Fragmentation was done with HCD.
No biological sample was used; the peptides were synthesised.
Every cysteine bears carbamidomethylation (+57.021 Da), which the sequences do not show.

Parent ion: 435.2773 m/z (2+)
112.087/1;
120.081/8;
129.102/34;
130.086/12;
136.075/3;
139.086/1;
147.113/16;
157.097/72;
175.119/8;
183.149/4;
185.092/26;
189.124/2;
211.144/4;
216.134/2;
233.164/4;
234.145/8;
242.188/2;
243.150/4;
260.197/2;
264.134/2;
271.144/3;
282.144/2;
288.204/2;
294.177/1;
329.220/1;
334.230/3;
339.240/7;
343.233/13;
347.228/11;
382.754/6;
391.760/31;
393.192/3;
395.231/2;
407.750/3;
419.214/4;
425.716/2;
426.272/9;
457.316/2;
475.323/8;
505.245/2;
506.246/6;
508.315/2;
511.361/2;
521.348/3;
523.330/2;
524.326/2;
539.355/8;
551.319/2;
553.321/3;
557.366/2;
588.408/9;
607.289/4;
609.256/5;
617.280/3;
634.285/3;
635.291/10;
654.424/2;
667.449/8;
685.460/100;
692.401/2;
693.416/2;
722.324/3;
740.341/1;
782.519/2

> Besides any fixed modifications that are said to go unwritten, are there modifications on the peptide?
No, there is none to report.

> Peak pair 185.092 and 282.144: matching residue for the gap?
Gap of 97.052 observed, consistent with residue mass 97.053 for proline (P).

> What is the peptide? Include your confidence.
SPPLKSLK - very high, 99%

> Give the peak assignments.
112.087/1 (?);
120.081/8 (?);
129.102/34 (y1-H2O);
130.086/12 (y1-NH3);
136.075/3 (?);
139.086/1 (?);
147.113/16 (y1);
157.097/72 (a2);
175.119/8 (?);
183.149/4 (int PL-CO);
185.092/26 (b2);
189.124/2 (?);
211.144/4 (int PL);
216.134/2 (int KS);
233.164/4 (?);
234.145/8 (?);
242.188/2 (y2-H2O);
243.150/4 (?);
260.197/2 (y2);
264.134/2 (b3-H2O);
271.144/3 (?);
282.144/2 (b3);
288.204/2 (?);
294.177/1 (?);
329.220/1 (y3-H2O);
334.230/3 (y6-H2O^2+);
339.240/7 (int PLK);
343.233/13 (y6^2+);
347.228/11 (y3);
382.754/6 (y7-H2O^2+);
391.760/31 (y7^2+);
393.192/3 (?);
395.231/2 (b4);
407.750/3 (?);
419.214/4 (?);
425.716/2 (?);
426.272/9 (parent-H2O^2+);
457.316/2 (y4-H2O);
475.323/8 (y4);
505.245/2 (?);
506.246/6 (?);
508.315/2 (?);
511.361/2 (?);
521.348/3 (?);
523.330/2 (?);
524.326/2 (?);
539.355/8 (int PLKSL);
551.319/2 (?);
553.321/3 (?);
557.366/2 (?);
588.408/9 (y5);
607.289/4 (?);
609.256/5 (?);
617.280/3 (?);
634.285/3 (?);
635.291/10 (?);
654.424/2 (?);
667.449/8 (y6-H2O);
685.460/100 (y6);
692.401/2 (?);
693.416/2 (?);
722.324/3 (?);
740.341/1 (?);
782.519/2 (y7)

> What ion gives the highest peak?
The ion y6 gives the peak at m/z 685.460; it corresponds to the last 6 residues (PLKSLK), charge 1+.